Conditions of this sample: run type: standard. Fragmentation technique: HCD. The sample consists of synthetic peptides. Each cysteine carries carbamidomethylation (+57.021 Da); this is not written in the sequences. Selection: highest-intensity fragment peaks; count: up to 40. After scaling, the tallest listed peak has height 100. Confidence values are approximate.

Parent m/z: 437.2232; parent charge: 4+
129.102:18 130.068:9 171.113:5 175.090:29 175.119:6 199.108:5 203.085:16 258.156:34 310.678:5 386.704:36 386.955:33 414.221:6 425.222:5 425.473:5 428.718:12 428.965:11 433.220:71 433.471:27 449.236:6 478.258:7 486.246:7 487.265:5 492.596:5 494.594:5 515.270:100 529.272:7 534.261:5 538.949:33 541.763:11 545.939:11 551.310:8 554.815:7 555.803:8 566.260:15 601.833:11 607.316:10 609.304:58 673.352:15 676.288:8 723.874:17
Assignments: int. PT-CO 171.113; a_2 175.090; y_1 175.119; int. PT 199.108; b_2 203.085; y_4++ 258.156; y_13++++ 386.704; y_13++++ isotope 386.955; y_11+++ 449.236; y_13+++ 515.270; y_14+++ 538.949; y_10++ 609.304; y_11++ 673.352; y_12++ 723.874
Peptide call: MAPTKPSFQQDPSRR - 99%
PTMs: none
Calculated monoisotopic mass: 1744.8679 Da
Mass error: -2.4 ppm
Bond coverage: 7 of 14